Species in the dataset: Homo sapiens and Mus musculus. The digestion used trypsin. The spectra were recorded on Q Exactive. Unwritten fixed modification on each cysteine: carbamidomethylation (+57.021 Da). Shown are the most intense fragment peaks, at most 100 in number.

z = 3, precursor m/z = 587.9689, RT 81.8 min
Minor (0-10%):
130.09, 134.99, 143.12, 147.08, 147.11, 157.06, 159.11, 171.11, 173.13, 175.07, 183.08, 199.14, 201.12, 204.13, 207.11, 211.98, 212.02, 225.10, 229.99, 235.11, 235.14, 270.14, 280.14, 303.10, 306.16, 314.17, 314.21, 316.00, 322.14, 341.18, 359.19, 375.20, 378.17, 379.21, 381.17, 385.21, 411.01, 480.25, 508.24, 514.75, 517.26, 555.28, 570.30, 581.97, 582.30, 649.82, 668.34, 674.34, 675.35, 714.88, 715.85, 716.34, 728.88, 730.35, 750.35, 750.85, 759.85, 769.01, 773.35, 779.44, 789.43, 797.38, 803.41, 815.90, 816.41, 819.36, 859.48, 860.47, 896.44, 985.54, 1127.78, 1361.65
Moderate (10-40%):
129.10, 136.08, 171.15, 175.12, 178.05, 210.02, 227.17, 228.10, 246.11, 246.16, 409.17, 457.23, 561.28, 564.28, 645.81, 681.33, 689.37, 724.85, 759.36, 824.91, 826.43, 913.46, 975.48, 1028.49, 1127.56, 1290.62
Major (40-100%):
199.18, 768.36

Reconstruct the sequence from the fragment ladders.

Charge 3+ and m/z 587.9689 put the neutral mass of the precursor at 1760.885 Da.

From a start of water plus a proton (19.018), the y ions read from the C-terminal end:
y1 175.12: +156.10 = R
y2 246.16: +71.04 = A
y3 375.20: +129.04 = E
y4 561.28: +186.08 = W
y5 689.37: +128.09 = K
y6 826.43: +137.06 = H
y7 913.46: +87.03 = S
y8 1028.49: +115.03 = D
y9 1127.56: +99.07 = V
y10 1290.62: +163.06 = Y
y11 1361.65: +71.03 = A
Last y -> MH+ (whole peptide): 400.24 = a gap, not read here

The b series is read from the N-terminus and starts from a proton (1.007):
b2 227.17: +226.16 = tentatively L/I + L/I
b3 314.21: +87.04 = S

Joining the ladders at b 314.21 and y 1361.65: 87.04 = S

What the steps support is <gap 226.16>SSAYVDSHKWEAR; they leave the rest open.

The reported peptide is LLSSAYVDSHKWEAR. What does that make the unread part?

226.16 = LL (calculated 226.168)
Total: 1760.885 Da calculated, 1760.885 Da from the precursor.

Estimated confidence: almost certain
Peak labels: imm Y = 136.08 | int. SS-CO = 147.08 | int. SS-H2O = 157.06 | int. LS-CO = 173.13 | int. SS = 175.07 | y1 = 175.12 | a2 = 199.18 | int. LS = 201.12 | int. AY-CO = 207.11 | int. SH = 225.10 | b2 = 227.17 | int. SSA-H2O = 228.10 | int. AY = 235.11 | int. SSA = 246.11 | y2 = 246.16 | b3 = 314.21 | int. SAY = 322.14 | y3 = 375.20 | int. YVD = 378.17 | int. SSAY = 409.17 | y7^2 = 457.23 | y8^2 = 514.75 | y9-H2O^2 = 555.28 | y4 = 561.28 | y9^2 = 564.28 | y10^2 = 645.81 | y11^2 = 681.33 | y5 = 689.37 | y12-H2O^2 = 715.85 | y12^2 = 724.85 | y13-H2O^2 = 759.36 | y13-NH3^2 = 759.85 | y13^2 = 768.36 | y14-H2O^2 = 815.90 | y14-H2O^2 M+1 = 816.41 | y14^2 = 824.91 | y6 = 826.43 | y7 = 913.46 | y8 = 1028.49 | y9 = 1127.56 | y10 = 1290.62 | y11 = 1361.65